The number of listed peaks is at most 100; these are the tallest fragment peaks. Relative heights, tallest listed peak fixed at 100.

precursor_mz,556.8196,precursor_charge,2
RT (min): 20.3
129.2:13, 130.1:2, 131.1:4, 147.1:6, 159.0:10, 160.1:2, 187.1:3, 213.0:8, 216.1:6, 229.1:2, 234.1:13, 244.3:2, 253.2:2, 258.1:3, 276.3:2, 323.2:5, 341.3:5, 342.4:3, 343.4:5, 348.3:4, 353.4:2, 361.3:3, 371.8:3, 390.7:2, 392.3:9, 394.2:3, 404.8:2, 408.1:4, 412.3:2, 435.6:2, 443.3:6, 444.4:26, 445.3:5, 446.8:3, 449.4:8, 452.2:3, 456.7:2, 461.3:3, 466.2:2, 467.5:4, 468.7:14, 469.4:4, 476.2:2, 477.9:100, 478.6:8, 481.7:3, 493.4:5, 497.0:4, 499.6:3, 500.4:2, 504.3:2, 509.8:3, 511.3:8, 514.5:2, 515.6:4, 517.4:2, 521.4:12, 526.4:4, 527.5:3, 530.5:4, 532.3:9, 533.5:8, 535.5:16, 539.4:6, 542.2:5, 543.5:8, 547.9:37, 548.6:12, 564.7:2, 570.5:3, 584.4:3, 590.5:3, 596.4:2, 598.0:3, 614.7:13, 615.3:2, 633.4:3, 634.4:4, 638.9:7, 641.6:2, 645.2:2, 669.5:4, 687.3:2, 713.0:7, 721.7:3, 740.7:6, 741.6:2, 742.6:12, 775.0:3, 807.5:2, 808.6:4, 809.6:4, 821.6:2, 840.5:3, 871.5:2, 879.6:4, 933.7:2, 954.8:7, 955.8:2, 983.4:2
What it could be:
1) ASPDKAVPLSK (99%)
Mods: none
Formula: C49H85N13O16
Error: +0.8 ppm
Share of listed intensity explained: 45%
Bonds covered: 8 of 10
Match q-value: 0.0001
Protein match: DegQ family serine endoprotease (KEC54_12565, A0A1P8QUM7)
Observed mass: 1111.625 Da
Order taken from the database: P3-D4, P8-L9
Assignments: 477.9 y9^2; 547.9 prec-H2O^2; 444.4 y4; 614.7 y6; 234.1 y2; 129.2 y1-H2O; 521.4 y10^2; 742.6 y7; 159.0 b2; 543.5 y5; 147.1 y1; 445.3 y4 M+1; 343.4 a4; 131.1 a2; 879.6 b9; 669.5 b7; 570.5 b6; 353.4 b4-H2O

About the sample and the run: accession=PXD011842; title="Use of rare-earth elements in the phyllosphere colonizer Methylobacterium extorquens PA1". This sample is of Methylorubrum extorquens PA1 origin. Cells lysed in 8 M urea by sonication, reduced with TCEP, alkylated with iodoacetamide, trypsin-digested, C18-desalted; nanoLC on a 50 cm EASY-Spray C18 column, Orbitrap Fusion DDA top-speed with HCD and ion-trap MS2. Sample conditions: strain: PA1; material: bacterial cells. Proteins were proteolysed with trypsin. Recorded with HCD fragmentation (instrument: Orbitrap Fusion). Fragment tolerance: 0.5 m/z.